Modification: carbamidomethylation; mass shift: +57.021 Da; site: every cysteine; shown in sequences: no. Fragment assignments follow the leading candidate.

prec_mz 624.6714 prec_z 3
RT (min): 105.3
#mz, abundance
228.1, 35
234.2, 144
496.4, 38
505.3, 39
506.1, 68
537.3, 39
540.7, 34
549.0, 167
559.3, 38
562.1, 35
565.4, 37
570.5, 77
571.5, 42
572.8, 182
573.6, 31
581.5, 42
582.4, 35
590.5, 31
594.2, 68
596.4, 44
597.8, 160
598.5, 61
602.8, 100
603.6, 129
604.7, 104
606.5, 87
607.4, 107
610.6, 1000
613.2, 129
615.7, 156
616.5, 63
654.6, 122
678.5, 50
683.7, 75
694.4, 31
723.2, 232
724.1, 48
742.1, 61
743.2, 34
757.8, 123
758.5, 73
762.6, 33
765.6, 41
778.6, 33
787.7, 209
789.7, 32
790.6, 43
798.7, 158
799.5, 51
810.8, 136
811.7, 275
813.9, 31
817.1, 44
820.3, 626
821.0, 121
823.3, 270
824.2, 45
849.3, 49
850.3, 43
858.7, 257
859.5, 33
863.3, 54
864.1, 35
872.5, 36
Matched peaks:
- b15^2, 820.3
- y15^2, 823.3
- y16^2, 858.7
- y13^2, 723.2
- y14^2, 787.7
- y16^3, 572.8
- y15^3, 549.0
- y11^2, 597.8
- y2, 234.2
- y12^2, 654.6
- b6, 678.5
- b2, 228.1
- b14^2, 762.6
Top candidate: [+43.0058]-LAAEHLSARFLLTGDSK
Conf.: 0.85
Formula: C82H134N24O26
Precursor mass error: +1.2 ppm
Share of listed intensity explained: 36%
Backbone bonds with an ion: 8 of 16
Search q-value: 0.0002
From protein: Probable phosphate butyryltransferase (yqiS, P54530)
Stretches of unproven order: S7-G14, S16-K17

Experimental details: Sample origin: Bacillus subtilis subsp. subtilis str. 168. Conditions of this sample: strain: 168 trp+; material: cells; extract: Lys-C digest; method: LTQ Orbitrap Elite, CID. Which fragmentation method? CID. The fragment scans are low resolution (about ±0.5 m/z).